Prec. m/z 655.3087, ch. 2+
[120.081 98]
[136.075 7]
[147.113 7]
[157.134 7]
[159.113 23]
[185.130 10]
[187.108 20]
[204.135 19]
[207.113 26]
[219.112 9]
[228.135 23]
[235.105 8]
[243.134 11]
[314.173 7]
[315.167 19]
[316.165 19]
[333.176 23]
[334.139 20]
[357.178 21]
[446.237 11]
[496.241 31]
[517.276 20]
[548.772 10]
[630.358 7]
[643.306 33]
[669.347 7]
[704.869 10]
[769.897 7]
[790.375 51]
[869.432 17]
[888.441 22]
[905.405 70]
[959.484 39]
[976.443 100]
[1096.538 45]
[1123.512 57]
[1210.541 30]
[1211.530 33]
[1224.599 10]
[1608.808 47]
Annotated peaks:
147.113: y1
204.135: y2
333.176: y3
496.241: y4
643.306: y5
790.375: y6
905.405: y7
976.443: y8
1123.512: y9
1210.541: y10
187.108: b2
315.167: y3-H2O
316.165: b3-H2O
159.113: a2
219.112: internal-FA
334.139: internal-FAD
120.081: Imm-F
136.075: Imm-Y
Ranking:
#1 VSFADFFYEGK: 99%
Modified residues: none
Calculated monoisotopic mass: 1308.6027 Da
Explained intensity: 61%
Cleavages seen: 10 of 10
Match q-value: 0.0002
Source protein: Uncharacterized protein LOC113498092 (LOC113498092, A0A7E5W1K9)
Protein positions: 226-236
Protein's organism: Trichoplusia ni
Order not fixed by the main ion series: none

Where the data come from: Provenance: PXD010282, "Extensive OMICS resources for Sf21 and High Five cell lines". The study's record names Spodoptera frugiperda and Trichoplusia ni. Experimental condition: strain: High Five; material: cells; extract: tryptic peptides, high pH reversed-phase prefractionated; method: MaxQuant Andromeda peak list, HCD FTMS. The digestion used trypsin. Note that fragments of known charge are reported as if singly charged.